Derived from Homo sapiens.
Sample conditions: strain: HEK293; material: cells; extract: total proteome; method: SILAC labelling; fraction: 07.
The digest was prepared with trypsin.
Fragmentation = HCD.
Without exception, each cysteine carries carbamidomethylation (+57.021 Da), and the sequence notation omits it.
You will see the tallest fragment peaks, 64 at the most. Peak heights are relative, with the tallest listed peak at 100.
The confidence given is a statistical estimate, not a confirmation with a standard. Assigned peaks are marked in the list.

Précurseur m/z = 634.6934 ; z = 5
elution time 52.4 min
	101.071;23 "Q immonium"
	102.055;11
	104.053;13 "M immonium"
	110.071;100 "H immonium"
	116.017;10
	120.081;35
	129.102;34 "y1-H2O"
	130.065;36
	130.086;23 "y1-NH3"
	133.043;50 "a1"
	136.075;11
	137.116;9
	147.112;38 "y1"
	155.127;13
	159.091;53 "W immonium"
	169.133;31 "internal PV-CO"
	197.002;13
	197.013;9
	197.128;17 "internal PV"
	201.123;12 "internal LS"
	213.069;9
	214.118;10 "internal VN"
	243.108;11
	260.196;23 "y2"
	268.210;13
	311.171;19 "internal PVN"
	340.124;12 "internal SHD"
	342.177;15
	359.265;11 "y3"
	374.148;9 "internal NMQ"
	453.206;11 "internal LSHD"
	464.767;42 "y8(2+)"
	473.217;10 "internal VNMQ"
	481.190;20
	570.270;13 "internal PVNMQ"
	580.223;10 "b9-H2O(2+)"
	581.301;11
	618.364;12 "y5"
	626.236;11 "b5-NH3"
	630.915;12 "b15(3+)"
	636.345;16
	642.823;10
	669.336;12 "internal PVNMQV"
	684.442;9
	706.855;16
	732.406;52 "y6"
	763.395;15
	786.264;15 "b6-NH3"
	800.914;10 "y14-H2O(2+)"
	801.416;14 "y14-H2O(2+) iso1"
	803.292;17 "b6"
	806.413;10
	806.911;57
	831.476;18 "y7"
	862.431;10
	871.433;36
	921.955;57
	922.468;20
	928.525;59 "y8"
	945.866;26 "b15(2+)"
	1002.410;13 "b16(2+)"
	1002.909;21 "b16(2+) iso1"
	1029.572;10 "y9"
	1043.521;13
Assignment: CPNRDCWSTCTLSHDIHTPVNMQVLK (prob. 90%)
Mods: only the fixed ones
Formula: C132H209N41O42S4
Calculated mass: 3168.4362 Da
Cleavages seen: 11 of 25
From protein: Zinc finger CCCH-type antiviral protein 1-like (ZC3HAV1L, Q96H79)
Residues: 116-141
Organism: Homo sapiens
Precursor neutral mass: 3168.431 Da
Order not fixed by the main ion series: C1-C6, W7-D15, M22-Q23